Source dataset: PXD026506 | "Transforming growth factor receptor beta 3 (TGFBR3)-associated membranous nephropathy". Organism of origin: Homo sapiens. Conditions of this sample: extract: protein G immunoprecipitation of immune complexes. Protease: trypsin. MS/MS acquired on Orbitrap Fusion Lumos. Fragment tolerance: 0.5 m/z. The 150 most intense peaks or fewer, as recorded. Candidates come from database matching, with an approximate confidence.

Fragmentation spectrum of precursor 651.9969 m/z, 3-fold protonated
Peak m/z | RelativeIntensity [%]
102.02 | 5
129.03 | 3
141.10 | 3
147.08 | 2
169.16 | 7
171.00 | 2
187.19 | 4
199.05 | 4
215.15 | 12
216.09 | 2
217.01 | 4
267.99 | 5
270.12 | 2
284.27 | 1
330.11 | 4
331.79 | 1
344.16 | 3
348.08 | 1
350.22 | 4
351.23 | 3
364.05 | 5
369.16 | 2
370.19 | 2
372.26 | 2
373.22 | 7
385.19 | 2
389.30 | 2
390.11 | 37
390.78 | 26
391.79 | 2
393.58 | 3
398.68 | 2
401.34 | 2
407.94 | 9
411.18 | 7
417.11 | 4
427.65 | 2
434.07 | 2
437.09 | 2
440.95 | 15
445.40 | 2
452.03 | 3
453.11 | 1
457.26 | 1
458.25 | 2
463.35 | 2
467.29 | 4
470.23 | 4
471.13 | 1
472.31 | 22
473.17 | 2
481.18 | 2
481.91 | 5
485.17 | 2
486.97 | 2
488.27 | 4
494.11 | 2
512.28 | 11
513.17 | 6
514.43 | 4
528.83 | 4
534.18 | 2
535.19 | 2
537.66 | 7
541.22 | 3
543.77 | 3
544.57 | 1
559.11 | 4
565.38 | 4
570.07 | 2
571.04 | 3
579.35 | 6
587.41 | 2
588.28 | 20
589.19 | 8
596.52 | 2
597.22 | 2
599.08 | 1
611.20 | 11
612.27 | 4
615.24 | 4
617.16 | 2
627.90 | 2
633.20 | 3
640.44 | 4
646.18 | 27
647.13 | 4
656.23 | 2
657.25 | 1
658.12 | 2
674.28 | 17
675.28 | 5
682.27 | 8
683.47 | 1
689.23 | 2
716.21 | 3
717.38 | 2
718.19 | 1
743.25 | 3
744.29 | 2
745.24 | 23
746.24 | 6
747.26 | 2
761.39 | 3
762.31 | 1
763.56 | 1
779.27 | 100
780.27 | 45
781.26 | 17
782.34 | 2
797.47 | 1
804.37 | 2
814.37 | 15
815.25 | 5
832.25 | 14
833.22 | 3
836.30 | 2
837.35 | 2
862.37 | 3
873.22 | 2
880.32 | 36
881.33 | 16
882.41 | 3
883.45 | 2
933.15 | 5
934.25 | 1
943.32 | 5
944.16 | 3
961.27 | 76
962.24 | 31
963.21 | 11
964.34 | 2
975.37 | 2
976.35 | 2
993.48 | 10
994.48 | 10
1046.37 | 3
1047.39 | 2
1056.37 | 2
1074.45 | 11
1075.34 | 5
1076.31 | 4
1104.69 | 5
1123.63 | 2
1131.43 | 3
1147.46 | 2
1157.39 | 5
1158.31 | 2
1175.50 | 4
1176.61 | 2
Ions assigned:
y7^2 390.11
y8^2 440.95
b11^2 588.28
precursor-H2O^3 646.18
y13^2 682.27
y7-H2O 761.39
y7-H2O+i 762.31
y7 779.27
y7+i 780.27
y16^2 832.25
y8 880.32
y8+i 881.33
y9 994.48
b10 1074.45
b10+i 1075.34
b11 1175.50
b11+i 1176.61
Proposed sequence: KYSDPSQPGNTVLHPGTR [0.30]; alternatively anything else [0.70]